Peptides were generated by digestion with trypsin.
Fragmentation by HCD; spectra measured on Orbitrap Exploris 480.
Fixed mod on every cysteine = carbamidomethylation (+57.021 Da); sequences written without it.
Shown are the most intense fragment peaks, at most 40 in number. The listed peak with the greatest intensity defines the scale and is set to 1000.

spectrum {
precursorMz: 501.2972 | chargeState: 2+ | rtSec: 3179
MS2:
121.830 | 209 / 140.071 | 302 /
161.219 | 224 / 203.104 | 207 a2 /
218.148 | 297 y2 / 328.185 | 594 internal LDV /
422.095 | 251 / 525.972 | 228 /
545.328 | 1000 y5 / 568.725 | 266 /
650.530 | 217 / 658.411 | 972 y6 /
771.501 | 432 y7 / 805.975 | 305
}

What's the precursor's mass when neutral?
1000.580 Da, found by subtracting 1.00728 from the m/z and multiplying the difference by 2.

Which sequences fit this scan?
ETILDVLAK
Posterior probability: 99%
Other possibilities: none

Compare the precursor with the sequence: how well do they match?
The deviation from the calculated m/z of 501.2975 is -0.6 ppm.

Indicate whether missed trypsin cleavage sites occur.
Count: 0.

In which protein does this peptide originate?
Phosphoprotein (CELE_F53A2.3, O45548), residues 5 to 13.

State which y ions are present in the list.
y2, y5, y6 and y7.